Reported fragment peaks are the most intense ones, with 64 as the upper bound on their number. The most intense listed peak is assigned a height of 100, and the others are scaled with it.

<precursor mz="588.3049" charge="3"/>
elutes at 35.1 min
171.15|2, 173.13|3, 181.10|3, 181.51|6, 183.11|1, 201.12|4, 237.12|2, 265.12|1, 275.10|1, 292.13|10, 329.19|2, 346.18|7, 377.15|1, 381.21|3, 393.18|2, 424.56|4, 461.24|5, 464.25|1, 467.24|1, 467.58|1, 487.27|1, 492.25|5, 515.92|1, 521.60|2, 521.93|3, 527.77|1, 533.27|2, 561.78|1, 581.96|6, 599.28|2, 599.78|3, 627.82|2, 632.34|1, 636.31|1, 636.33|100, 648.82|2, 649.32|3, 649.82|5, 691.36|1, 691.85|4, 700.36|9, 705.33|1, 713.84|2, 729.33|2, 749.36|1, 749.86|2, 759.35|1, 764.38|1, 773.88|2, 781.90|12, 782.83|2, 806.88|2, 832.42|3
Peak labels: y3 +PGR (329.19), y8²⁺ (487.27), y12²⁺ (636.33), y13²⁺ +Q (700.36), y13³⁺ (467.24), y14²⁺ +Y (781.90), y14³⁺ (521.60), y15²⁺ +T (832.42), b2 +VT (201.12), b4 +YQ (492.25), y12-NH3²⁺ (627.82), y13-H2O²⁺ (691.36), y13-NH3²⁺ (691.85), b2-H2O (183.11), b3-H2O (346.18), a2 (173.13), a4 (464.25), internal TY-CO (237.12), internal TY (265.12), internal YQ (292.13), internal TYQ (393.18), y13³⁺+i (467.58), y14³⁺+i (521.93)
Proposed sequence: VTYQPGGSNVQFRPGR
Reliability: 0.90
Modifications: none
Elemental formula: C77H119N25O23
Precursor error: +1.0 ppm
Explained intensity: 72%
From protein: Pseudouridine synthase I TruA alpha/beta domain-containing protein (CHLRE_03g152950v5, A0A2K3DVV0)
Precursor neutral mass: 1761.893 Da

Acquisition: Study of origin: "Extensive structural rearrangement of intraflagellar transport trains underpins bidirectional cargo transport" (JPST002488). Biological source: Chlamydomonas reinhardtii. The study determines the structure of retrograde intraflagellar transport trains in Chlamydomonas cilia using cryo-electron tomography and in situ cross-linking mass spectrometry. Cilia from a temperature-sensitive dynein-2 mutant, shifted to the restrictive temperature to enrich retrograde trains, were cross-linked with DSSO during deciliation. Size-exclusion fractions of the digest were analysed by LC-MS in two independent preparations. Recorded for this sample: strain: CC-4422 (dhc1b-3, mt+); genotype: dhc1b-3 temperature-sensitive dynein-2 heavy chain mutant; material: cilia; treatment: 34 °C for 10 hours, in situ DSSO cross-linking; medium: Tris-acetate-phosphate (TAP); extract: DSSO cross-linked peptides, size exclusion chromatography fraction; fraction: SEC B12. Enzymatic digestion was performed using trypsin. MS instrument: Orbitrap Eclipse.